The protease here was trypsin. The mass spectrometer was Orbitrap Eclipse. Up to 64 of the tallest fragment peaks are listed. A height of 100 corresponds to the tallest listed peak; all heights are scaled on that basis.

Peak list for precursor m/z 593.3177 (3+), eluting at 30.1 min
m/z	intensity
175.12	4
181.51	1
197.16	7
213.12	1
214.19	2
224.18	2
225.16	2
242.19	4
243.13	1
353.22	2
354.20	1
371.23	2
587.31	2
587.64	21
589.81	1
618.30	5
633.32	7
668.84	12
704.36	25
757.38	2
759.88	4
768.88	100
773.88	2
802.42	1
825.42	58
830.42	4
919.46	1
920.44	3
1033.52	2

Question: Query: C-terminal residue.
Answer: Arginine [R].

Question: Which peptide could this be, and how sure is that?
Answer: KIEAASQLYRPC[+57.0215]SVR
Conf.: secure

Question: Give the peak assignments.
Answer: 175.12 y1 | 618.30 y5 | 589.81 y9++ | 633.32 y10++ | 668.84 y11++ | 704.36 y12++ | 768.88 y13++ | 825.42 y14++ | 242.19 b2 | 371.23 b3 | 802.42 b14++ | 757.38 y6-NH3 | 919.46 y7-H2O | 920.44 y7-NH3 | 1033.52 y8-NH3 | 759.88 y13-H2O++ | 224.18 b2-H2O | 225.16 b2-NH3 | 353.22 b3-H2O | 354.20 b3-NH3 | 213.12 b4-NH3++ | 214.19 a2 | 587.31 precursor-H2O+++ | 587.64 precursor-NH3+++ | 243.13 int. IE

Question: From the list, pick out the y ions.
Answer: y1, y5, y9, y10, y11, y12, y13 and y14.

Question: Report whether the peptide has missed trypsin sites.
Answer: 1, located after K1.